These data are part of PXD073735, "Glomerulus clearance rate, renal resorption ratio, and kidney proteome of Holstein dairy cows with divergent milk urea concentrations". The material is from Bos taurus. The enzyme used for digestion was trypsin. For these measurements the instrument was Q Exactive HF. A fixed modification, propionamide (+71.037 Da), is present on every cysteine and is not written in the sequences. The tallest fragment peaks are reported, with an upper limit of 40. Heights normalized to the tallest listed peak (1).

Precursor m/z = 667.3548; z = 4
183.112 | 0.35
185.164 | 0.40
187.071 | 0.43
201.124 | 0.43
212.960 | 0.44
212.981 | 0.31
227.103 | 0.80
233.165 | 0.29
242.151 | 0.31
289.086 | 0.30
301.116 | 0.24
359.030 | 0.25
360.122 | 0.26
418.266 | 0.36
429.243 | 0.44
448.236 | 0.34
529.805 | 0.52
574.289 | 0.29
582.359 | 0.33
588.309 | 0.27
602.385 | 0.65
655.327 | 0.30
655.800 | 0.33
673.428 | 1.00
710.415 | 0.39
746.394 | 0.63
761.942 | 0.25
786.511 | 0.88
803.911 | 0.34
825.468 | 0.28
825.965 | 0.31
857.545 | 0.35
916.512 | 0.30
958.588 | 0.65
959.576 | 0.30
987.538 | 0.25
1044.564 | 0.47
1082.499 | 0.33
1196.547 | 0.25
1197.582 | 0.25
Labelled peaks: y7 at 673.428; y8 at 786.511; y6 at 602.385; y10 at 958.588; b2 at 187.071; y4-NH3++ at 201.124; y4 at 418.266; y9 at 857.545; b10 at 1082.499; int IAG at 242.151; b3 at 301.116
Candidate: DANPETHAFVTSPEIVTALAIAGTLK, 0.90
Modified residues: none
Error: -2.3 ppm
Species: Bos taurus
Stretches of unproven order: D1-A2, P4-V10, T11-V16, I21-A22, G23-K26